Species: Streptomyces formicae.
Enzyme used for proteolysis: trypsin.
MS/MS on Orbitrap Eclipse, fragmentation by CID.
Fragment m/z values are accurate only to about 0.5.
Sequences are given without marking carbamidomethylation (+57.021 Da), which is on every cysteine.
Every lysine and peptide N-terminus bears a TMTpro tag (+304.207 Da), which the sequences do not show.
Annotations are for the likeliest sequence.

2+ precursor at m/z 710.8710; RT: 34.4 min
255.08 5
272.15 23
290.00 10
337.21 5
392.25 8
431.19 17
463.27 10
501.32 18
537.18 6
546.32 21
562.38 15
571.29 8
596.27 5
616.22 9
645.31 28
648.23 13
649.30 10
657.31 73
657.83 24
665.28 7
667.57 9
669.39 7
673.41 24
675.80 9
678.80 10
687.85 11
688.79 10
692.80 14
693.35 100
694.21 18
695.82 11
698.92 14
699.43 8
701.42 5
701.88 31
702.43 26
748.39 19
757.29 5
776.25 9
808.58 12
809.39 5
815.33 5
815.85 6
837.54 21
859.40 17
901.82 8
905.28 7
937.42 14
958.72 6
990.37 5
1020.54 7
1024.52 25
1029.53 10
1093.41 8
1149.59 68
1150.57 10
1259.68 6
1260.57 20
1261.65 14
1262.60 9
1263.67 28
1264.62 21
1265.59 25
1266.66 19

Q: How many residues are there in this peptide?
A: It has 11 residues.

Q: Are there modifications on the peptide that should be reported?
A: No reportable modification.

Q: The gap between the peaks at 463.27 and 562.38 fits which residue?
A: The difference is 99.11, which corresponds to valine (V), residue mass 99.07.

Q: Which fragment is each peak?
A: y(2) = 272.15; y(6) = 673.41; y(6)^2 = 337.21; y(8) = 859.40; y(10) = 1029.53; b(1) = 392.25; b(2) = 463.27; b(3) = 562.38; b(5) = 748.39; b(8) = 1020.54; b(9) = 1149.59; y(2)-NH3 = 255.08; prec-H2O^2 = 701.88; b(9) iso1 = 1150.57

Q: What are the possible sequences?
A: SAVGESGQEPR
Assignment confidence: 99%
Alternative assignments: none found